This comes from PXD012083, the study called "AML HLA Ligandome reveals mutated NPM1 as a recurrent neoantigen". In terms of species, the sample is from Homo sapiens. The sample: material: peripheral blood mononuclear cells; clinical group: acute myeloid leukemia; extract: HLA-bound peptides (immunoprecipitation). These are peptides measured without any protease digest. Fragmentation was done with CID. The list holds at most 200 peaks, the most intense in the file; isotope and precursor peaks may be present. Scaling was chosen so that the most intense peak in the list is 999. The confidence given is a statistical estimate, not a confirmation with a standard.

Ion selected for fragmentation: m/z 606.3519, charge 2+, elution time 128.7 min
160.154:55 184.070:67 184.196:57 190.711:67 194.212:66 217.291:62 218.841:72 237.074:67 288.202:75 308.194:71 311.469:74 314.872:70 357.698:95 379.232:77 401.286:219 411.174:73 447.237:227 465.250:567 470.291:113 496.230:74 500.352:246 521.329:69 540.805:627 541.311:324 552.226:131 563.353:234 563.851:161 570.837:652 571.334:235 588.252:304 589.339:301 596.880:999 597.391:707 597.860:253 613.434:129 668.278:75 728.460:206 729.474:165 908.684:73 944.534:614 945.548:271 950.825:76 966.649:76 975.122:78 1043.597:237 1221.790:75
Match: APVSEDLVIRL
Chance of being right: 0.99
Modified residues: none
Precursor mass error: -2.4 ppm
Matched intensity: 37%
Backbone bonds with an ion: 9 of 10
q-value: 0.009
Protein: Torsin-1A-interacting protein 1 (TOR1AIP1, Q5JTV8)
Location: 183-193
Measured neutral mass: 1210.689 Da
Identified fragments: y_2+ (288.202); y_3+ (401.286); y_4+ (500.352); y_5+ (613.434); y_6+ (728.460); y_8+ (944.534); y_9+ (1043.597); y_10++ (570.837); b_10++ (540.805); b_10++ isotope (541.311); y_10++ isotope (571.334)